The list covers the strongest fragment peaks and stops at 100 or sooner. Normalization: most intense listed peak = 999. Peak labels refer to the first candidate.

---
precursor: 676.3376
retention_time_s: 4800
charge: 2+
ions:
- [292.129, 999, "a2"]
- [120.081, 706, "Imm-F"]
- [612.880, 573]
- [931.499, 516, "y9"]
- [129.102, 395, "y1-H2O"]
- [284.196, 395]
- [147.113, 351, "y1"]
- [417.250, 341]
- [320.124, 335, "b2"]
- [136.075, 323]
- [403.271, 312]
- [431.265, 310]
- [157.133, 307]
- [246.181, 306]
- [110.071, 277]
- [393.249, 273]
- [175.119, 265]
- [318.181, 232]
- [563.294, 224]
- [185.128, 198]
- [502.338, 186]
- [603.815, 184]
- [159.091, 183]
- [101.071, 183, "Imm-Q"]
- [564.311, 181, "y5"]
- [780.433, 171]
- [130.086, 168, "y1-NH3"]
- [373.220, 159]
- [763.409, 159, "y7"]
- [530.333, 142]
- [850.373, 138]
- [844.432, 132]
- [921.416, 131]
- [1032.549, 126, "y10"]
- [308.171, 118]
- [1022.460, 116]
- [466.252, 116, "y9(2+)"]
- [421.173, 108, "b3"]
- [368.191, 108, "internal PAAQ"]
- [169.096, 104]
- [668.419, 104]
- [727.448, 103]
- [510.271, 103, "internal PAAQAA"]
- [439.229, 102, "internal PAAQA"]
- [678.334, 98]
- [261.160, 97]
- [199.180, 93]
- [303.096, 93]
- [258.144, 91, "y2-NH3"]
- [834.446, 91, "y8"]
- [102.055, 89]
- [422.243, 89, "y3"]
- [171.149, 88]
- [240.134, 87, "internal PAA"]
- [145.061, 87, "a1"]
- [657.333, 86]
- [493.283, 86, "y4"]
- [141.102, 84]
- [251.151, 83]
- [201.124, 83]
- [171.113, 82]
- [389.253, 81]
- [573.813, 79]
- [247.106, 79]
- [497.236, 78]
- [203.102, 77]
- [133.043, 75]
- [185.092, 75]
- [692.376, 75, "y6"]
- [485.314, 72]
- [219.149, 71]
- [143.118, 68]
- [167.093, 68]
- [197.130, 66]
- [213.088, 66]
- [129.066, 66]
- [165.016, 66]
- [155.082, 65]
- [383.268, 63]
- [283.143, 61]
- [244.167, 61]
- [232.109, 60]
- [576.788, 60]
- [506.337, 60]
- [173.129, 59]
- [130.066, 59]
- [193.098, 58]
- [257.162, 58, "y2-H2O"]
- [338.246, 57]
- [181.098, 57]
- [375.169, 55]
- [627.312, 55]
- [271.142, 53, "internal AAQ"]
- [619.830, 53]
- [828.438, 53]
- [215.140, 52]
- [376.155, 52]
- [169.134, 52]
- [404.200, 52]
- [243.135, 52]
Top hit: [+57.0215]-DFTPAAQAAFQK (prob. 0.60); alternatively D[+57.0215]FTPAAQAAFQK (prob. 0.10); alternatively something else (prob. 0.30)
The fragments leave the site open.

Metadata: This one is from Mus musculus. Enzyme: trypsin. Acquisition: HCD on Q Exactive Plus.